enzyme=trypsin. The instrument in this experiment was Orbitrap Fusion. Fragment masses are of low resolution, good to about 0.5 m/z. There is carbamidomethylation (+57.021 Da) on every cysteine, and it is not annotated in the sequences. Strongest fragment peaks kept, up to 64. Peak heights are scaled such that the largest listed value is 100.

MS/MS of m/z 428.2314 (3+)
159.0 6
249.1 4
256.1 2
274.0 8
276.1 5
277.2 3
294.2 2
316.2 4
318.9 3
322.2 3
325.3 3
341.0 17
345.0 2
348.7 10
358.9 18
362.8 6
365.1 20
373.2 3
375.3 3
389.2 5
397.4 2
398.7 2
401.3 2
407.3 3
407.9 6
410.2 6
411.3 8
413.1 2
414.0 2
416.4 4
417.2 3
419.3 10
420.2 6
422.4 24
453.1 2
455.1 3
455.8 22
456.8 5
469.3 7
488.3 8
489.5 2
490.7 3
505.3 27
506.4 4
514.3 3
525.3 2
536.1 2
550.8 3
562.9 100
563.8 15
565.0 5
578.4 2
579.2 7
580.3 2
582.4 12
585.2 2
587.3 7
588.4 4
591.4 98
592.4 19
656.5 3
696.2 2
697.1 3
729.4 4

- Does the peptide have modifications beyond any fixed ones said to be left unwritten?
  No, there is none to report.

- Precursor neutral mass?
  That works out to 1281.672 Da: (m/z − 1.00728) × 3.

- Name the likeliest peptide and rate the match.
  1. TGDVWHVLVEK, very high, 99%

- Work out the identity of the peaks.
  276.1 y2 +EK | 488.3 y4 +LV | 587.3 y5 +V | 455.8 y7^2 +WH | 505.3 y8^2 +V | 562.9 y9^2 +D | 591.4 y10^2 +G | 274.0 b3 +TGD | 373.2 b4 +V | 696.2 b6 +WH | 348.7 b6^2 | 582.4 y10-18^2 | 256.1 b3-18 | 422.4 precursor-18^3

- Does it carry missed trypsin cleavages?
  No, none.